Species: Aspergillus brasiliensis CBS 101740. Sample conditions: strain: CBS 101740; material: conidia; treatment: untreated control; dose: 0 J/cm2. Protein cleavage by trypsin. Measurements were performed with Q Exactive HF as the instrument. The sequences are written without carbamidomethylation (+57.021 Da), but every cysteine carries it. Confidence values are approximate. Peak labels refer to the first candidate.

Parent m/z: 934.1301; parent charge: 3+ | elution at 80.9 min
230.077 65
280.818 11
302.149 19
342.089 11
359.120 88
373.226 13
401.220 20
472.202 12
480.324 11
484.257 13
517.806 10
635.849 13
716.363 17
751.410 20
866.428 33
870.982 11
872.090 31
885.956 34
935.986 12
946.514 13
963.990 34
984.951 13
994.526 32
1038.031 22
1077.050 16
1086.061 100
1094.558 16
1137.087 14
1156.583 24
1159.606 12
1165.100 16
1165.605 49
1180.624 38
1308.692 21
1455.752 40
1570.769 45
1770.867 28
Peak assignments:
* 230.077 = b_2
* 302.149 = internal PFG
* 342.089 = b_3-NH3
* 359.120 = b_3
* 401.220 = internal PFGV
* 472.202 = b_4
* 751.410 = y_6
* 866.428 = y_7
* 885.956 = y_15++
* 963.990 = y_17++
* 994.526 = y_8
* 1077.050 = y_19-H2O++
* 1086.061 = y_19++
* 1156.583 = y_21-NH3++
* 1165.100 = y_21++
* 1180.624 = y_10
* 1308.692 = y_11
* 1455.752 = y_12
* 1570.769 = y_13
* 1770.867 = y_15
Best match: NDELGTPFGVTVDFQSVKDNTFTLR
Assignment confidence: 0.99
Modified residues: none
Mass error: -1.1 ppm
Cleavages seen: 13 of 24
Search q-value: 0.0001
Species: Aspergillus brasiliensis
Observed mass: 2799.368 Da